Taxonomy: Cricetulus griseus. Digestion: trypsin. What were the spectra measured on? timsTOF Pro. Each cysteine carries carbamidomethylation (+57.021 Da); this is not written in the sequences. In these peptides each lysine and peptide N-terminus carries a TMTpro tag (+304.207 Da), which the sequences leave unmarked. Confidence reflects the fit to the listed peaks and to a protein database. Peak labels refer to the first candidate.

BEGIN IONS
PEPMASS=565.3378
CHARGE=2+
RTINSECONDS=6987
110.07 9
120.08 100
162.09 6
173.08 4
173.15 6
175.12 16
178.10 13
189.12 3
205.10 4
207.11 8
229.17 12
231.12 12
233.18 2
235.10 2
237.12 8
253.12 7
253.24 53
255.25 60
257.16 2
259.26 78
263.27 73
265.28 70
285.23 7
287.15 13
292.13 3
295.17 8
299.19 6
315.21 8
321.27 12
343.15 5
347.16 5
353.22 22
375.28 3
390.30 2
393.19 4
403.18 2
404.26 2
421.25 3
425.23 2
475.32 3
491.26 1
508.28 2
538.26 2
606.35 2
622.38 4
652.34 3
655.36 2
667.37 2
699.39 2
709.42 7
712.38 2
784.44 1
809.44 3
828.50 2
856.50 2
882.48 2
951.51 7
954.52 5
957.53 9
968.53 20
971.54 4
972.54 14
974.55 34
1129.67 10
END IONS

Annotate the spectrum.
175.12: y1 +R; 421.25: y3 +FV; 655.36: y5 +FS; 712.38: y6 +G; 475.32: b2 +LG; 622.38: b3 +F; 709.42: b4 +S; 257.16: y2-NH3; 491.26: y4-NH3; 390.30: a1; 1129.67: precursor; 120.08: imm F

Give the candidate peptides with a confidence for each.
1) LGFSFVR (prob. 95%)

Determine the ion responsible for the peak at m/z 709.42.
m/z 709.42: b4, the first 4 residues (LGFS), charge 1+.

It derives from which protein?
C-Jun-amino-terminal kinase-interacting protein 3 (Mapk8ip3, A0A9J7GFG6), residues 1151 to 1157 (not unique: other genes encoding it, 6).

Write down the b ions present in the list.
b2, b3 and b4.